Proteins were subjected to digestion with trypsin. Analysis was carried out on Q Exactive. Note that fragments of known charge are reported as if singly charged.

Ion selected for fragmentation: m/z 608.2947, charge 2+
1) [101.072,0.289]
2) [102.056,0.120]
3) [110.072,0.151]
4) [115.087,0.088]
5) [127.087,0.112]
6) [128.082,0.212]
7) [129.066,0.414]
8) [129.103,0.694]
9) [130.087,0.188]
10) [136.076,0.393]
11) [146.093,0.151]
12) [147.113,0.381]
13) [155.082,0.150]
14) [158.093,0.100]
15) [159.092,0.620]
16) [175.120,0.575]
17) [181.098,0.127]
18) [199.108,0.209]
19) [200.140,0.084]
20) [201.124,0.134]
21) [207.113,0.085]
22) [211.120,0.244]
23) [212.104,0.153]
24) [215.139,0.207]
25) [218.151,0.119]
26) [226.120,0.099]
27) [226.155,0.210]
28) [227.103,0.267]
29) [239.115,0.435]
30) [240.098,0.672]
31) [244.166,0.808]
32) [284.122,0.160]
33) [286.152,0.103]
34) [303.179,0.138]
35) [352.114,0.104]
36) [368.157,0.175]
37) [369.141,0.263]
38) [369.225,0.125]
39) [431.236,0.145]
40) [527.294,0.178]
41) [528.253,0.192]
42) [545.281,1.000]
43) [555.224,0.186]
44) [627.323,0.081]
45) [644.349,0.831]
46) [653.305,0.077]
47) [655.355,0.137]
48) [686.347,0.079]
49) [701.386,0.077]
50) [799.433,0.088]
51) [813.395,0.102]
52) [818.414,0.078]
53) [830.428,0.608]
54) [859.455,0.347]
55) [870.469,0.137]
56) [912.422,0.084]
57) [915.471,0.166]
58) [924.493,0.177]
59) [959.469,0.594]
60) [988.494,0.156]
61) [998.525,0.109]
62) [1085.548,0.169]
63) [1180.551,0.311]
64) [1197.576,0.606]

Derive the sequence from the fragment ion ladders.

The precursor sits at m/z 608.2947 with charge 2+, so the neutral mass is 1214.575 Da.

y series (read from the C-terminus; start 19.018, water plus a proton):
y1 175.120: +156.102 = R
y2 303.179: +128.059 = Q
y3 431.236: +128.057 = Q
y4 545.281: +114.045 = N
y5 644.349: +99.068 = V
y6 830.428: +186.079 = W
y7 959.469: +129.041 = E
What is left from the last y ion to MH+: 256.11 = a mass that would fit Q + Q

What the steps support is <256.11>EWVNQQR; they leave the rest open.

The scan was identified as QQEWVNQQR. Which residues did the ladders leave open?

256.11 = QQ (calculated 256.117)
Total: 1214.579 Da calculated, 1214.575 Da from the precursor.

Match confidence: almost certain
Annotated peaks: 101.07 (a(1)); 102.06 (immonium E); 158.09 (y(1)-NH3); 159.09 (immonium W); 175.12 (y(1)); 239.12 (b(2)-H2O); 240.10 (b(2)-NH3); 286.15 (y(2)-NH3); 303.18 (y(2)); 368.16 (b(3)-H2O); 369.14 (b(3)-NH3); 431.24 (y(3)); 528.25 (y(4)-NH3); 545.28 (y(4)); 555.22 (b(4)-NH3); 627.32 (y(5)-NH3); 644.35 (y(5)); 653.31 (b(5)-H2O); 813.40 (y(6)-NH3); 830.43 (y(6)); 959.47 (y(7))